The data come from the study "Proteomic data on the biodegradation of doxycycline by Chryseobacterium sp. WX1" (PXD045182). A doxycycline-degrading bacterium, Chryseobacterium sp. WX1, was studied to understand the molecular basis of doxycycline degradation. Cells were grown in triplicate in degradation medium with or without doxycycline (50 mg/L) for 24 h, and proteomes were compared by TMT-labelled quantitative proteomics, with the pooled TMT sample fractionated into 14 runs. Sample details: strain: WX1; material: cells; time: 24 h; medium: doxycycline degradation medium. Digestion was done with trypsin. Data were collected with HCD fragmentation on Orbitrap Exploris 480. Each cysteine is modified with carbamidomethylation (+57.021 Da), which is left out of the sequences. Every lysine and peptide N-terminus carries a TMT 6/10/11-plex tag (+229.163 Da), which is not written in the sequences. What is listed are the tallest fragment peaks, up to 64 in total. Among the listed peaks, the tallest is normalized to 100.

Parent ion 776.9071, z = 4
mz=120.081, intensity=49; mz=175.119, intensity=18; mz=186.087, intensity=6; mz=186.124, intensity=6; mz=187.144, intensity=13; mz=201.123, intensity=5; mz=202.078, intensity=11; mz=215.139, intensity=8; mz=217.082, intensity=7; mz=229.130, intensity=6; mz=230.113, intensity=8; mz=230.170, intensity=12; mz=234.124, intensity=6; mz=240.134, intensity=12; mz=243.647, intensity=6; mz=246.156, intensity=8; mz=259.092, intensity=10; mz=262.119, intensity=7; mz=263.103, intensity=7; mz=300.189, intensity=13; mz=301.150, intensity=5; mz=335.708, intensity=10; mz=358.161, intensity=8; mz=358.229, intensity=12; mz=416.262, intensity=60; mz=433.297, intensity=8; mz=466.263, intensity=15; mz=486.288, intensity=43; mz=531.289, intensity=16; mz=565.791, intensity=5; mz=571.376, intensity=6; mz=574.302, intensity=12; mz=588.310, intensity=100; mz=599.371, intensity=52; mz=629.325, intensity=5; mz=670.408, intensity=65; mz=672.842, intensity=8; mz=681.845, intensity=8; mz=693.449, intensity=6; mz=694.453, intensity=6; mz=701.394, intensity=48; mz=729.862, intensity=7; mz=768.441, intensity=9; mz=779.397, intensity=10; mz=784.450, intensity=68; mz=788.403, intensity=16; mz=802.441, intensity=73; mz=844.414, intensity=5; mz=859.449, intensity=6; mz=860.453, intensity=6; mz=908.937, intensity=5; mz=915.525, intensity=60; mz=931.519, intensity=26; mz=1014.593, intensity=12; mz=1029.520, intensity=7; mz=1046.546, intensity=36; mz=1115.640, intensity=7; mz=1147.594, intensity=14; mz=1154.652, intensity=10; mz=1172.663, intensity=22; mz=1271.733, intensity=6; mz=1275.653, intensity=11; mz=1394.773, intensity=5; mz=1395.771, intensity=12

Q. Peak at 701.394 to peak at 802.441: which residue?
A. The distance between the peaks is 101.047, which fits the residue mass of threonine (T), 101.048.

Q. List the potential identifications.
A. QQLANFDTQSNVEEVGTVLTIGDGIAR
Probability correct: 99%

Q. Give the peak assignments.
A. 120.081 imm. F, 175.119 y1, 186.087 internal-AN, 187.144 internal-LT-CO, 201.123 internal-TV, 215.139 internal-LT, 217.082 internal-DT, 229.130 y2-NH3, 230.113 internal-TQ, 230.170 intact tag, 234.124 internal-NF-CO, 246.156 y2, 259.092 internal-EE, 262.119 internal-NF, 263.103 internal-FD, 301.150 internal-SNV, 358.161 internal-VEE, 358.229 b1, 416.262 y4, 486.288 b2, 531.289 y5, 571.376 a3, 588.310 y6, 599.371 b3, 670.408 b4, 701.394 y7, 784.450 b5, 802.441 y8, 915.525 y9, 931.519 b6, 1014.593 y10, 1029.520 b7-NH3, 1046.546 b7, 1115.640 y11, 1147.594 b8, 1154.652 y12-H2O, 1172.663 y12, 1271.733 y13, 1275.653 b9